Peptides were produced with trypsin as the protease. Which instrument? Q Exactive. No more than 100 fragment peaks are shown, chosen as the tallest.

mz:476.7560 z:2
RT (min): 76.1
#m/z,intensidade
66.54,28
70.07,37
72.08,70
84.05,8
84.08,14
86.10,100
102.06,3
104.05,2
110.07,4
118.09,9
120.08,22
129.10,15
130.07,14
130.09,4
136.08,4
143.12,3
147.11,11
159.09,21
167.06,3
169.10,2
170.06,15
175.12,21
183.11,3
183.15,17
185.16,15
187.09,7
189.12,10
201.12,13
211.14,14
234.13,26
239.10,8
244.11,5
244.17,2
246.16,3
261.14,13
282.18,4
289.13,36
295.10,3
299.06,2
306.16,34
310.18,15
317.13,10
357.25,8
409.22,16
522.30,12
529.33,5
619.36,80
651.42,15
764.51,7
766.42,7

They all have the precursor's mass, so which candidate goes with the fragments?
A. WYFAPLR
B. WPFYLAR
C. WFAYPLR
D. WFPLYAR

WFPLYAR, candidate D. Match counts for b and y ions: 2 for A, 4 for B, 4 for C and 7 for D.

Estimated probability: 99%
Explained peaks: 70.07 [Imm-P], 86.10 [Imm-L/I], 120.08 [Imm-F], 136.08 [Imm-Y], 159.09 [Imm-W], 175.12 [y1], 183.15 [internal PL-CO], 211.14 [internal PL], 246.16 [y2], 306.16 [a2], 310.18 [y5++], 409.22 [y3], 522.30 [y4], 619.36 [y5], 766.42 [y6]